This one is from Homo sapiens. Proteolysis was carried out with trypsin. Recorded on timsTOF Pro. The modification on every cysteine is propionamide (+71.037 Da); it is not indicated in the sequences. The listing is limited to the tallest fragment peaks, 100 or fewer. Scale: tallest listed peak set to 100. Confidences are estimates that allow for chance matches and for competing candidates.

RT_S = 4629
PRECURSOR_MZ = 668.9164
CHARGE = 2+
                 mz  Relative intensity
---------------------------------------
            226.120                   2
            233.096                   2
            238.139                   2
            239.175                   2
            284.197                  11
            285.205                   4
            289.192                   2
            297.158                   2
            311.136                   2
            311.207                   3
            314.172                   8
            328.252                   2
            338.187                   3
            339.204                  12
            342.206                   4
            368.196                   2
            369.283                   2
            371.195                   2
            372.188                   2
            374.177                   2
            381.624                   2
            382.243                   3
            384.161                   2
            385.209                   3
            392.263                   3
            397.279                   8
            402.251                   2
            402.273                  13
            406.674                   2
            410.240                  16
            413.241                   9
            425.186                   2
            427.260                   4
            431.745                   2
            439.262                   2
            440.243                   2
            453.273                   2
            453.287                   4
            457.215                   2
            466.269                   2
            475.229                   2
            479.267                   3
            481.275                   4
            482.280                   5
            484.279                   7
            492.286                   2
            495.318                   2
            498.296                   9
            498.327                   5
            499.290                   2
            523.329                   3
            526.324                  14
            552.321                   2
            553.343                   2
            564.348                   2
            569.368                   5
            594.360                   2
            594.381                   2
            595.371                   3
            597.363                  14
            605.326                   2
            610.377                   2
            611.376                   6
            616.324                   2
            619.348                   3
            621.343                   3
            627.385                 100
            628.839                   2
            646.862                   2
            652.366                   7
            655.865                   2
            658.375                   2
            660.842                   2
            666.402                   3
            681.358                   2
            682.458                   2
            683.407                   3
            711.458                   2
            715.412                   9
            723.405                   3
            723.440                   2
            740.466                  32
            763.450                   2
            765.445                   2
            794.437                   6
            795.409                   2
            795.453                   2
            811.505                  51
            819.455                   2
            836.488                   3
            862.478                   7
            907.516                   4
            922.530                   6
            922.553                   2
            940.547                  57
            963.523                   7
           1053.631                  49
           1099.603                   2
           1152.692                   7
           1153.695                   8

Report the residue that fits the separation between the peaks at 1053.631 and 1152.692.
Spacing 99.061 -> valine (V), residue mass 99.068.

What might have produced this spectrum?
#1 ALVLEALPQIAAK 0.99

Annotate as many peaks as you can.
y6 627.385
y9 940.547
y8 811.505
y10 1053.631
y7 740.466
int(ALPQ) 410.240
b5 526.324
b6 597.363
y4 402.273
int(LPQ) 339.204
b3 284.197
int(VLEA) 413.241
b4 397.279
y11 M+1 1153.695
int(LEA) 314.172
y11 1152.692
y9-18 922.530
a6 569.368
a5 498.327
int(PQIAA) 481.275
y3 289.192
y7-17 723.440
int(PQ) 226.120

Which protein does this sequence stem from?
Flotillin-2 (FLOT2, Q14254), residues 358 to 370.